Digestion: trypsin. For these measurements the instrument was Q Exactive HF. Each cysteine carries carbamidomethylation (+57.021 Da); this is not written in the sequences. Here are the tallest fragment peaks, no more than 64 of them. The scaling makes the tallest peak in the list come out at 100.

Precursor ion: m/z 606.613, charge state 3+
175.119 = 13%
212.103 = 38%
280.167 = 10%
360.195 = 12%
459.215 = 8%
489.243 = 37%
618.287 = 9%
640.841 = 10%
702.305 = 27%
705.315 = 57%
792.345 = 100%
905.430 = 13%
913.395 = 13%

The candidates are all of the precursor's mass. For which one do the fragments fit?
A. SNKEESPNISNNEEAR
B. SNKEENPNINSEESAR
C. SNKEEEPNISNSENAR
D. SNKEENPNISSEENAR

D fits best.

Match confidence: 0.99
Annotation: 175.119: y1 | 212.103: internal NP | 360.195: y3 | 459.215: b4 | 489.243: y4 | 618.287: y5 | 702.305: b6 | 705.315: y6 | 792.345: y7 | 905.430: y8 | 913.395: b8